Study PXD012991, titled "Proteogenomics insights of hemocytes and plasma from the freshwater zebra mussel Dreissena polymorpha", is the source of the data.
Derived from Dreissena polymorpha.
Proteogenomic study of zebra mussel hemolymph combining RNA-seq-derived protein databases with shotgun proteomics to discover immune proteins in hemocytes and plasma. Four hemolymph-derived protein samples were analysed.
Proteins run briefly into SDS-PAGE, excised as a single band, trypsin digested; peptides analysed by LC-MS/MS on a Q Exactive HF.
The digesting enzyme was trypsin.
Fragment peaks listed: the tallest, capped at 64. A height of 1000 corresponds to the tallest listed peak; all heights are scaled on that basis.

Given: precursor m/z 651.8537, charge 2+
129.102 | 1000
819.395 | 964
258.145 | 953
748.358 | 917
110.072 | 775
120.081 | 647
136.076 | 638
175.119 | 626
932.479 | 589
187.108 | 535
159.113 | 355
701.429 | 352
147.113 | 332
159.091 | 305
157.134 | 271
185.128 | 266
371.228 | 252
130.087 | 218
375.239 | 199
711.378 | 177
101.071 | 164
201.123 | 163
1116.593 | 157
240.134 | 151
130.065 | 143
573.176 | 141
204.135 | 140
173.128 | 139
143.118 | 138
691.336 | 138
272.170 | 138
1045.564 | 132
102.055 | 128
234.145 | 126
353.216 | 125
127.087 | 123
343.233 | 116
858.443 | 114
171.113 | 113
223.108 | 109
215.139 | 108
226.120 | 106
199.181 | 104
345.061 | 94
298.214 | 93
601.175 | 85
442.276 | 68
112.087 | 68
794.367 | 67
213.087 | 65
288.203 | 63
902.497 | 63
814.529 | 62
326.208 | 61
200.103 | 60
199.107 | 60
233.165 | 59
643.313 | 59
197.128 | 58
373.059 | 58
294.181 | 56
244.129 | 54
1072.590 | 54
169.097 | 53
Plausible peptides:
1. SVALLAGSNDVTR (0.99)
PTMs: none; Chemical formula: C54H95N17O20; Theoretical neutral mass: 1301.6939 Da; Precursor error: -0.8 ppm; Share of listed intensity explained: 51%; Backbone bonds with an ion: 8 of 12; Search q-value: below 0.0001; Protein match: Alpha-2-macroglobulin bait region domain-containing protein (DPMN_178341, A0A9D4EAQ3); Taxon: Dreissena polymorpha; Order not shown by the fragments: S1-V2, S8-D10, V11-T12
Labelled peaks: 112.087 Imm-R-NH3; 143.118 int(VA-CO); 157.134 int(AL-CO); 159.113 a2; 169.097 b2-H2O; 171.113 int(VA); 173.128 int(VT-CO); 175.119 y1; 185.128 int(AL); 187.108 b2; 201.123 int(VT); 240.134 b3-H2O; 258.145 b3; 298.214 int(ALL); 343.233 a4; 353.216 b4-H2O; 371.228 b4; 375.239 y3; 691.336 y6; 748.358 y7; 819.395 y8; 932.479 y9; 1045.564 y10; 1116.593 y11